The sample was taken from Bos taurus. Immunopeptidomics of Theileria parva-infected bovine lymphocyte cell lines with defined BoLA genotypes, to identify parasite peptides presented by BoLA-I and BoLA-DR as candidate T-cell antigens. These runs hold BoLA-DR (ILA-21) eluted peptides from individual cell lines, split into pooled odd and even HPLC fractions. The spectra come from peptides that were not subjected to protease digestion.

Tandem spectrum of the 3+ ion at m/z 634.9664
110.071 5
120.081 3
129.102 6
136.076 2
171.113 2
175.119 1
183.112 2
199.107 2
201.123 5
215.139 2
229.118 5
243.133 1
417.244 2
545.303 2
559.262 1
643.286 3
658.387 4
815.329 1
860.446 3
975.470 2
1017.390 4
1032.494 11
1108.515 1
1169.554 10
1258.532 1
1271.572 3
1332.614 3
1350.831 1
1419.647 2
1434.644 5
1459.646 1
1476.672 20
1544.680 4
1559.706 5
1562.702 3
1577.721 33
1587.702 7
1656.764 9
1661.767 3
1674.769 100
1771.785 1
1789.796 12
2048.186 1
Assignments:
| m/z | ion |
|---|---|
| 110.071 | immonium H |
| 136.076 | immonium Y |
| 171.113 | internal PT-CO |
| 175.119 | y_1 |
| 199.107 | internal PT |
| 201.123 | a_2 |
| 215.139 | internal LE-CO |
| 229.118 | b_2 |
| 243.133 | internal LE |
| 417.244 | y_3 |
| 545.303 | y_4 |
| 643.286 | internal PTGSYH |
| 658.387 | y_5 |
| 860.446 | y_7 |
| 975.470 | y_8 |
| 1032.494 | y_9 |
| 1169.554 | y_10 |
| 1332.614 | y_11 |
| 1419.647 | y_12 |
| 1459.646 | y_13-NH3 |
| 1476.672 | y_13 |
| 1559.706 | y_14-H2O |
| 1577.721 | y_14 |
| 1656.764 | y_15-H2O |
| 1674.769 | y_15 |
| 1771.785 | y_16-H2O |
| 1789.796 | y_16 |
Sequence: IDPTGSYHGDSDLQLER
Estimated probability: 0.99
Chemical formula: C80H123N23O31
Calculated mass: 1901.8755 Da
Precursor mass error: +1.0 ppm
Matched intensity: 84%
Neutral mass: 1901.877 Da
Residues the ladder does not order: S11-D12, L15-E16